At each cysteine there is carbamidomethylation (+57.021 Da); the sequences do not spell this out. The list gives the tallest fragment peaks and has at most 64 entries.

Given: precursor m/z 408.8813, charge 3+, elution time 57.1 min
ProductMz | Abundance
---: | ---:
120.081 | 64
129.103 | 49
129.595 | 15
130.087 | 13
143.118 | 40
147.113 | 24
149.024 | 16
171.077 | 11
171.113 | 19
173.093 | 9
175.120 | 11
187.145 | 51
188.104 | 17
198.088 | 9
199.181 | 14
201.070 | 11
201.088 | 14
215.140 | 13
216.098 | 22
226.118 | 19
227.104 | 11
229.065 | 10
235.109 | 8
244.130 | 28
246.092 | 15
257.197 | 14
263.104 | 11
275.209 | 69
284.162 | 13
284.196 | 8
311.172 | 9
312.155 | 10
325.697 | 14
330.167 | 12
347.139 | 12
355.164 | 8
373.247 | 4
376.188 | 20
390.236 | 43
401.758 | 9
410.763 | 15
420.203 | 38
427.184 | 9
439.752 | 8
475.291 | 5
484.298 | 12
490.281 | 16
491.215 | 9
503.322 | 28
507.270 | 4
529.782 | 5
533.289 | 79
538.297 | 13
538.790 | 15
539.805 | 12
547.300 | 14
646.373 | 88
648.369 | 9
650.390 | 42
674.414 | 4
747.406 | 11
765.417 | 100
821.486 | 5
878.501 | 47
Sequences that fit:
1. MNTLDFLDKK [0.99]
Molecular formula: C54H89N13O17S
Precursor error: +0.0 ppm
Explained intensity: 62%
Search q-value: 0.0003
Order not shown by the fragments: none
Interpreted peaks:
147.113,y(1)+
275.209,y(2)+
390.236,y(3)+
503.322,y(4)+
650.390,y(5)+
325.697,y(5)++
765.417,y(6)+
878.501,y(7)+
439.752,y(7)++
490.281,y(8)++
547.300,y(9)++
246.092,b(2)+
347.139,b(3)+
129.103,y(1)-H2O+
130.087,y(1)-NH3+
257.197,y(2)-H2O+
129.595,y(2)-NH3++
747.406,y(6)-H2O+
538.297,y(9)-H2O++
538.790,y(9)-NH3++
229.065,b(2)-NH3+
187.145,int TL-CO
188.104,int NT-CO
198.088,int NT-H2O
215.140,int TL
216.098,int NT
235.109,int DF-CO
244.130,int DK
263.104,int DF
312.155,int TLD-H2O
330.167,int TLD
376.188,int LDF
491.215,int DFLD
120.081,Imm-F

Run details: Protein digestion was performed with trypsin. For these measurements the instrument was Q Exactive and fragmentation was done by HCD.